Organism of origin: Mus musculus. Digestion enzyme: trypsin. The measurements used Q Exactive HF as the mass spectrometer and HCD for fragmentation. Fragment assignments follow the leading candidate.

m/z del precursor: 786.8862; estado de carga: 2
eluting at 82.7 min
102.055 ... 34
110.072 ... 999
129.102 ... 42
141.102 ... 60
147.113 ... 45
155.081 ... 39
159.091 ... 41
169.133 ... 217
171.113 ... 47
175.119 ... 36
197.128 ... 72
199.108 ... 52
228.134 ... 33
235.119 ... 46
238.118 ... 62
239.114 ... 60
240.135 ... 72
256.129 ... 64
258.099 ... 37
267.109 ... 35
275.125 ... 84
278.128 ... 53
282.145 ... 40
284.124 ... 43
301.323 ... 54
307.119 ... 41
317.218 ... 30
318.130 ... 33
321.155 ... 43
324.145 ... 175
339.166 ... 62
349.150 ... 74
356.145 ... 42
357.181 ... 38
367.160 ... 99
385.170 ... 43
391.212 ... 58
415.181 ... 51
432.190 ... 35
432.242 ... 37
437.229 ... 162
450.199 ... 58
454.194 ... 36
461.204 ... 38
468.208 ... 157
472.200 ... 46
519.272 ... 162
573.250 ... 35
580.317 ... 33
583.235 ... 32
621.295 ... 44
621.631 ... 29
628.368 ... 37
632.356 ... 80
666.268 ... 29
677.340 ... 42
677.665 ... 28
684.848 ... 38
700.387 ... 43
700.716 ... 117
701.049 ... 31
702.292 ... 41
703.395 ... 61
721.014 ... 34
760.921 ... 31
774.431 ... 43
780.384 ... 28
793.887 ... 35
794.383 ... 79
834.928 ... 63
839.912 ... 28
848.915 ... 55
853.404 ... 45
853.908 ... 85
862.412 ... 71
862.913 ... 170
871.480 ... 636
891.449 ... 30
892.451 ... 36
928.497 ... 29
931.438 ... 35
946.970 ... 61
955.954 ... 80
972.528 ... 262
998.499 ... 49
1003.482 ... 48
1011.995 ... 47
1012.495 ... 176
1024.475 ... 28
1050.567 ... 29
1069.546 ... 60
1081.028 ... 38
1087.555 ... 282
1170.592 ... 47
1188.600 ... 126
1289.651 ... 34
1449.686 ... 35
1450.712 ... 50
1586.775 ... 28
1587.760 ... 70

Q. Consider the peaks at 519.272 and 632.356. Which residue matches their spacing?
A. The spacing comes out at 113.084. That corresponds to leucine or isoleucine (L/I), residue mass 113.084.

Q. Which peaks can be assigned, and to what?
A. 102.055 [a1]; 175.119 [y1]; 240.135 [int PAA]; 256.129 [a3]; 278.128 [y2]; 284.124 [b3]; 318.130 [int TTD]; 367.160 [b4-18]; 385.170 [b4]; 391.212 [y3]; 415.181 [int PTTD]; 468.208 [b5-18]; 519.272 [y4]; 583.235 [b6-18]; 632.356 [y5]; 684.848 [y13-18^2]; 702.292 [b7]; 703.395 [y6]; 774.431 [y7]; 871.480 [y8]; 972.528 [y9]; 1069.546 [y10-18]; 1087.555 [y10]; 1170.592 [y11-18]; 1188.600 [y11]; 1289.651 [y12]

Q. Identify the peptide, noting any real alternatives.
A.
- [Acetyl]-SGPTTDTPAAIQICR - 99%